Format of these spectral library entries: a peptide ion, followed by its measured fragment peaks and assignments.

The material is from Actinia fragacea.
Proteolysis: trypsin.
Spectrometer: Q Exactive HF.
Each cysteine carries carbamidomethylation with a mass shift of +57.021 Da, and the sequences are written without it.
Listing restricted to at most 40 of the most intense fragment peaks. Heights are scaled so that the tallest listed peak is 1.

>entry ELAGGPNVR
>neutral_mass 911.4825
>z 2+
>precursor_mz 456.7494
mass/charge	int	label
670.361	1.00	y7
599.324	0.84	y6
215.138	0.79	a2
175.119	0.43	y1
467.224	0.36
596.266	0.34
542.303	0.30	y5
709.349	0.29
197.128	0.28
485.282	0.26	y4
243.133	0.21	b2
203.066	0.19
120.081	0.18
157.060	0.18
129.102	0.18
401.213	0.18
227.102	0.16
243.145	0.16	y4^2
175.071	0.15
514.297	0.14
296.159	0.13	b3-H2O
271.655	0.12	y5^2
370.700	0.11
102.055	0.11	a1
147.112	0.10
740.389	0.10
110.071	0.10
129.066	0.10	internal-AG
225.123	0.10	b2-H2O
578.253	0.09
201.123	0.08
115.050	0.08	internal-GG
136.075	0.07
130.086	0.07
643.339	0.07
101.071	0.07	internal-AG-CO
127.050	0.07
199.107	0.07
258.145	0.06
744.401	0.06
Est. probability: 99%

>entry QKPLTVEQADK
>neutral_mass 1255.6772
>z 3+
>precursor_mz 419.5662
mass/charge	int	label
725.293	1.00
129.102	0.69	y1-H2O
590.276	0.55	y5
565.263	0.53
147.112	0.46	y1
131.118	0.32
333.176	0.29	y3
572.266	0.28	y5-H2O
689.343	0.24	y6
444.206	0.24	y4-NH3
102.055	0.24	Imm-E
130.086	0.23	y1-NH3
262.139	0.21	y2
240.134	0.20	b2-NH3
461.234	0.20	y4
533.306	0.19
436.222	0.19
173.128	0.19	internal-TV-CO
450.269	0.18	b4-NH3
218.149	0.17
201.123	0.17	internal-TV
120.081	0.15	b2-H2O^2
274.121	0.14
551.316	0.14	b5-NH3
261.673	0.14
790.391	0.14	y7
183.149	0.13
547.251	0.13
133.043	0.13
175.118	0.13
609.300	0.12
240.098	0.12
550.334	0.12	b5-H2O
115.087	0.12
101.071	0.12	a1
183.113	0.11	internal-TV-H2O
443.223	0.11	y4-H2O
204.133	0.11
377.112	0.11
136.075	0.10
Est. probability: 99%

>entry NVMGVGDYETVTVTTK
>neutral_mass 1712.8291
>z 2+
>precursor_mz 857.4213
mass/charge	int	label
186.123	1.00	a2
214.118	0.73	b2
1213.592	0.71	y11
1369.681	0.43	y13
402.179	0.37	b4
757.407	0.26
129.102	0.26	y1-H2O
345.158	0.24	b3
1500.732	0.24	y14
349.206	0.23	y3
549.321	0.23	y5
210.507	0.21
1156.562	0.19	y10
1041.537	0.17	y9
104.053	0.16	Imm-M
878.479	0.15	y8
288.136	0.15	internal-VMG
169.096	0.14
756.904	0.13
1501.716	0.13
189.068	0.12	internal-MG
316.132	0.12
136.075	0.11	Imm-Y
448.276	0.10	y4
173.128	0.10	internal-TV-CO
1312.652	0.10	y12
648.389	0.09	y6
501.246	0.09	b5
749.434	0.09	y7
385.152	0.08	b4-NH3
341.217	0.08
201.123	0.08	internal-TV
456.223	0.07
991.508	0.07
946.445	0.07
829.368	0.07
848.367	0.07
923.521	0.06
473.253	0.06	a5
148.148	0.06
Est. probability: 99%

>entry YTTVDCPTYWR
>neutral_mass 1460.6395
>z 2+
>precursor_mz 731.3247
mass/charge	int	label
997.416	1.00	y7
882.389	0.82	y6
722.359	0.70	y5
1197.532	0.58	y9
136.075	0.56	Imm-Y
129.102	0.55
237.122	0.38	a2
1096.484	0.37	y8
348.154	0.36	b3-H2O
1090.540	0.34
173.128	0.26	internal-TV-CO
721.881	0.26
192.101	0.26
247.107	0.24	b2-H2O
624.852	0.23
609.822	0.21
175.119	0.20	y1
265.117	0.18	b2
1022.436	0.17
201.123	0.16	internal-TV
330.144	0.16
975.514	0.15
1089.540	0.13
619.301	0.12
630.829	0.12
215.139	0.11
1298.580	0.11	y10
846.473	0.10
361.196	0.10	y2
147.112	0.09
316.149	0.09	internal-TVD
845.467	0.09
1218.632	0.09
489.265	0.08
1248.697	0.08
524.258	0.08	y3
199.180	0.07
506.219	0.07
974.510	0.07
666.362	0.06
Est. probability: 99%